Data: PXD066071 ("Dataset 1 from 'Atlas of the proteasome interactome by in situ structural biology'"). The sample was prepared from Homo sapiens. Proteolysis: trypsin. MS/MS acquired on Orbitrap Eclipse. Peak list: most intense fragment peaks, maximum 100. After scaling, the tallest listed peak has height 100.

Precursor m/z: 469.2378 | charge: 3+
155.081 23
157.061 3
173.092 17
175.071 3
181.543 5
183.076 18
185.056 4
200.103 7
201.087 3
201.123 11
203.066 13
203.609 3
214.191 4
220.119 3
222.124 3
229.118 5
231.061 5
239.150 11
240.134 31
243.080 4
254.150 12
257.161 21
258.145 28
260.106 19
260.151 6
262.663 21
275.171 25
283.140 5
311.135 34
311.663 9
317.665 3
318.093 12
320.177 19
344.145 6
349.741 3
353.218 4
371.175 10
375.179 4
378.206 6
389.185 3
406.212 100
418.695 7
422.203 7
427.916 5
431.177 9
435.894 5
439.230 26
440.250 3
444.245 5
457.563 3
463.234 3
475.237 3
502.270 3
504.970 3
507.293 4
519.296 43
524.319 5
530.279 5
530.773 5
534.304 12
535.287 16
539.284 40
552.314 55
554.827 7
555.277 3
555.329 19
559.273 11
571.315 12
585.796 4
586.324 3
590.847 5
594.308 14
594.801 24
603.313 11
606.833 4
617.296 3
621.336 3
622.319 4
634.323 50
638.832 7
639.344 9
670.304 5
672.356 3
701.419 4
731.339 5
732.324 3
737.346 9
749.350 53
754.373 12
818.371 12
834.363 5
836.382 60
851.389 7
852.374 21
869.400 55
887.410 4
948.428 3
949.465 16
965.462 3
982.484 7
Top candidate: EAQKISDDLMQK, confident, 99%
Calculated mass: 1404.6919 Da; Precursor mass error: -0.2 ppm; Intensity explained: 72%; Backbone bonds with an ion: 10 of 11; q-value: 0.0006; Residues whose order the peaks leave open: Q11-K12
Marked peaks: y3 406.212, y7 836.382, b8-18 869.400, b5-18 552.314, y6 749.350, y5 634.323, y4 519.296, y9^2+ 539.284, b3-18 311.135, y2-17 258.145, b4-18 439.230, y2 275.171, y10-17^2+ 594.801, y2-18 257.161, int(MQ) 260.106, b6-18^2+ 320.177, b2-18 183.076, a2 173.092, y8 949.465, y10-18^2+ 594.308, int(SD) 203.066, b7-18 754.373, int(SDD) 318.093, y7-18 818.371, y10^2+ 603.313, int(IS) 201.123, b6-18 639.344, int(ISDD) 431.177, int(AQ) 200.103, y7^2+ 418.695, b9-18 982.484, y11^2+ 638.832, y4^2+ 260.151, int(DDL) 344.145, int(DD) 231.061, int(DL) 229.118, int(KISD) 444.245, y6-18 731.339, y9-18^2+ 530.279, y9-17^2+ 530.773, int(SD-18) 185.056, b8 887.410, y6^2+ 375.179, y6-17 732.324, y4-17 502.270, int(SD-28) 175.071, y8^2+ 475.237, y5-17 617.296, y3^2+ 203.609, b4-18^2+ 220.119, b2 201.087, y3-17 389.185, y5^2+ 317.665, precursor-18^3+ 463.234